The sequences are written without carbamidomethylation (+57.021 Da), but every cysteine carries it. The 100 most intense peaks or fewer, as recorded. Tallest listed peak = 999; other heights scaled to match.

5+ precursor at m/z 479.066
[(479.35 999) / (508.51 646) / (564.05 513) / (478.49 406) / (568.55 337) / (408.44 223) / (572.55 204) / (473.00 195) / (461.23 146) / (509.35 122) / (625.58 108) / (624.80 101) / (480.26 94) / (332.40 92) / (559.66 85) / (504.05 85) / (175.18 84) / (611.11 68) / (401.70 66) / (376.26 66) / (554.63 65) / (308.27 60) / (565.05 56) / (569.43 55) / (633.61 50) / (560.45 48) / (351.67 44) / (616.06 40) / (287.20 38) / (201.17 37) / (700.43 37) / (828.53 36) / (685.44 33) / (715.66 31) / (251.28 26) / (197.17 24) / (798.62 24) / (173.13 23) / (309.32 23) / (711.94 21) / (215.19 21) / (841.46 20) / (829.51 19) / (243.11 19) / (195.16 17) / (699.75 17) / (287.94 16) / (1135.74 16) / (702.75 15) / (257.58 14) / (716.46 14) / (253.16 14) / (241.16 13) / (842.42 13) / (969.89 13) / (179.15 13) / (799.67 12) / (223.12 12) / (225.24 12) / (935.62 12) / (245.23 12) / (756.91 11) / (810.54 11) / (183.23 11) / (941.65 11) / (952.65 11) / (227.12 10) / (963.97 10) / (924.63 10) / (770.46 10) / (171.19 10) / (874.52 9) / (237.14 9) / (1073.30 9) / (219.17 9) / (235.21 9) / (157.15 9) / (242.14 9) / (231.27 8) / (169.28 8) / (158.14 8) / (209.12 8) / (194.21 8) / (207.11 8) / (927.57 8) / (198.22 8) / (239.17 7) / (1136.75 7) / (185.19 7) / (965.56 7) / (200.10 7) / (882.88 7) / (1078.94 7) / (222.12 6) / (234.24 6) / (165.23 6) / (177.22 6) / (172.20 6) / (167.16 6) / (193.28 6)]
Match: LGHLKKEEAEIQAELERLER 99%
Modifications: none; Calculated monoisotopic mass: 2390.2918 Da; Bonds covered: 9 of 19; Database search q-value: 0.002; Stretches of unproven order: L1-H3, L4-A9, E16-E19
Identified fragments:
175.18  y1
308.27  b3
351.67  y5 2+
408.44  y6 2+
473.00  y7 2+
504.05  b9 2+
508.51  y8 2+
559.66  b10-H2O 2+ or b10-NH3 2+
564.05  b15 3+
568.55  b10 2+
572.55  y9 2+ or y14 3+
624.80  b11 2+
1135.74  b10
1136.75  b10 iso1

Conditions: The origin of the sample is Homo sapiens. Recorded for this sample: strain: HEK293T; material: cells; treatment: tandem affinity purification with SFB-TLK1 bait; extract: streptavidin and S-protein affinity purified complexes. enzyme=trypsin. Tandem mass spectra were obtained on Orbitrap Fusion Lumos. MS2 resolution: low (0.5 m/z tolerance).